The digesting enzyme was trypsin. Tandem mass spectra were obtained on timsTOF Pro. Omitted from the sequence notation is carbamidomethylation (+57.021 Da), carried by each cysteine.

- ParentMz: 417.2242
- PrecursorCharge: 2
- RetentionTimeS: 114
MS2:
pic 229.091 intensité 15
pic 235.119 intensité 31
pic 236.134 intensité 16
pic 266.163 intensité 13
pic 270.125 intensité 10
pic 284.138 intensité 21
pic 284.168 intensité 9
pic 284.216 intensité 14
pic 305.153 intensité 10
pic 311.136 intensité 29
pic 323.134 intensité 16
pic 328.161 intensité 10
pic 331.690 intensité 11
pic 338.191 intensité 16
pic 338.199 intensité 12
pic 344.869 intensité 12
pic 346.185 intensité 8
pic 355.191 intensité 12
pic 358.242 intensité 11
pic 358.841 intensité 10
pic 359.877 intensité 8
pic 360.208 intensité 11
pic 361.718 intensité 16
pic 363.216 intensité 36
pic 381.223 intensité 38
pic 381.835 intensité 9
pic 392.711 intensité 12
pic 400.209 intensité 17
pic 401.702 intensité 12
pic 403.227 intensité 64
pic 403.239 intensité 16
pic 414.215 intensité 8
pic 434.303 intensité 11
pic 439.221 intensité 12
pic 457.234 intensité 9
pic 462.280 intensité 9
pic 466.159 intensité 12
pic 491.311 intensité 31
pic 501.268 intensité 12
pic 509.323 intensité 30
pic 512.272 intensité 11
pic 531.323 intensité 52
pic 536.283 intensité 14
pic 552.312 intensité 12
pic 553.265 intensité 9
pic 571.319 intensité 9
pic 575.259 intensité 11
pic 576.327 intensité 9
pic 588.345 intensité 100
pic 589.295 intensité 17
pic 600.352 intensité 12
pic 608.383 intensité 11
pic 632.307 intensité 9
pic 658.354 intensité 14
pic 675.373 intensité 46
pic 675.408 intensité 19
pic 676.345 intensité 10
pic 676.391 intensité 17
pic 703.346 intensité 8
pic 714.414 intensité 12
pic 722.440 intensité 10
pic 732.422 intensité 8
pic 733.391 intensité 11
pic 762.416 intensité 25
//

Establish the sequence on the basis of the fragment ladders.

The precursor is at m/z 417.2242, its charge is 2+, and its neutral mass is 832.434 Da.

y-ion ladder, read starting at the C-terminus, from H2O plus a proton (19.018):
y ion 403.227: +384.209 = residues not identified by this step
y ion 531.323: +128.096 = K
y ion 588.345: +57.022 = G
y ion 675.373: +87.028 = S
y ion 762.416: +87.043 = S
Gap between the last y ion and the whole peptide (MH+): 71.03 = A

These steps get as far as ASSGK(384.209 Da), leaving the gaps open.

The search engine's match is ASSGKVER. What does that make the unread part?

VER weighs 384.212, for the gap of 384.209.
Whole peptide: calculated 832.440 Da, measured 832.434.

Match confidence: fairly confident
Labelled peaks: 403.227 = y3+, 531.323 = y4+, 266.163 = y4++, 588.345 = y5+, 675.373 = y6+, 338.191 = y6++, 762.416 = y7+, 571.319 = y5-NH3+, 658.354 = y6-NH3+, 512.272 = b6-H2O+